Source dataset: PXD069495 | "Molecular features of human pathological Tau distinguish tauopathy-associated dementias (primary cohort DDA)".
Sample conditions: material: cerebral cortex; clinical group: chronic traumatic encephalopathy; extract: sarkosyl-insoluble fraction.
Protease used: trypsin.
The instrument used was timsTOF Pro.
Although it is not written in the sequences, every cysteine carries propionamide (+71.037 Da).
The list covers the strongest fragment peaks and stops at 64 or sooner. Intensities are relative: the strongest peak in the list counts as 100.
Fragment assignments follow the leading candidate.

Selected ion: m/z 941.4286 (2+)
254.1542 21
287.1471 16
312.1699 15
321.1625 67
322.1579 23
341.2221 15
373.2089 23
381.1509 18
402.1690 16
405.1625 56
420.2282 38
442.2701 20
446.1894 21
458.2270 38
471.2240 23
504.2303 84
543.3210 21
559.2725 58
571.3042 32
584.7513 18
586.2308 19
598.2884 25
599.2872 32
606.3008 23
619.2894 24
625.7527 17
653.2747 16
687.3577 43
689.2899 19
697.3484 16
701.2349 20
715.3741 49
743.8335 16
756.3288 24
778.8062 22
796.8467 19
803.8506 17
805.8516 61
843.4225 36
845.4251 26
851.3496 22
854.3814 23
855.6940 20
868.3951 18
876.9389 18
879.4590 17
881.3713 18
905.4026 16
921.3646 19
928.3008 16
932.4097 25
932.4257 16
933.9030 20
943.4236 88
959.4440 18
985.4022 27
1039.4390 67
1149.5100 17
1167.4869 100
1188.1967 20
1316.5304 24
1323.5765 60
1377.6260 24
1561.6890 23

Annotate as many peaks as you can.
321.1625 y2 | 420.2282 y3 | 606.3008 y4 | 1039.4390 y8 | 1167.4869 y9 | 1323.5765 y11 | 805.8516 y14 2+ | 373.2089 b4 | 559.2725 b6 | 715.3741 b8 | 843.4225 b9 | 1561.6890 b15 | 796.8467 y14-H2O 2+ | 254.1542 b3-H2O | 598.2884 b7-H2O | 697.3484 b8-H2O | 932.4257 p-H2O 2+

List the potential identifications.
SALTGEGVQDGM(+15.99)NWVCK
Match confidence: firm

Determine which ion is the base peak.
The peak at m/z 1167.4869 is the ion y9, which here means the last 9 residues (QDGMNWVCK), charge 1+.

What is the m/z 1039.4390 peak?
That's y8 at m/z 1039.4390, in other words the last 8 residues (DGMNWVCK), charge 1+.